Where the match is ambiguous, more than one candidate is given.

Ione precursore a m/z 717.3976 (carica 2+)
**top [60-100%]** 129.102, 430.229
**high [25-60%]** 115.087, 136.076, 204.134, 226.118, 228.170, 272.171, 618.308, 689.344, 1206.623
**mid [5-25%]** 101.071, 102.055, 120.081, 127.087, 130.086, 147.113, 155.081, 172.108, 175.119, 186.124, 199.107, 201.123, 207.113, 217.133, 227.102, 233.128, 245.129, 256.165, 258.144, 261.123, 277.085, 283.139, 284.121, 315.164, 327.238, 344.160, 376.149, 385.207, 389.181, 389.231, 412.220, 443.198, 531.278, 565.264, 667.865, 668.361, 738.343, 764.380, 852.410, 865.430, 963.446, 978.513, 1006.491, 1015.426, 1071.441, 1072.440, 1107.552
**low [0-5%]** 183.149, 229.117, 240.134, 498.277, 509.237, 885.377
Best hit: VKVELTPYDLEK
Assignment confidence: 99%
Mass error: -0.5 ppm
Intensity explained: 36%
Bond coverage: 7 of 11
Residues whose order the peaks leave open: P7-E11
Interpreted peaks: imm E (102.055) | y1-H2O (129.102) | y1-NH3 (130.086) | imm Y (136.076) | y1 (147.113) | b2 (228.170) | y2-H2O (258.144) | b3 (327.238) | internal PYD (376.149) | y11²⁺ (667.865) | y11²⁺+i (668.361) | y6 (764.380) | y7 (865.430) | y8 (978.513) | y9 (1107.552) | y10 (1206.623)

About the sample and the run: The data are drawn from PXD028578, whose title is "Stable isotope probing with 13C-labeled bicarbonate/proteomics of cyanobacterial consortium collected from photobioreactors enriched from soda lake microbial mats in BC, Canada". Recorded for this sample: organism: cyanobacterial consortium (Candidatus Phormidium alkaliphilum with heterotrophic bacteria); material: cell pellet; treatment: 13C-bicarbonate (2% 13C); setting: stirred photobioreactor, 16:8 h light:dark. Digestion: trypsin. The peptide ions were fragmented by HCD; the mass spectrometer was Q Exactive.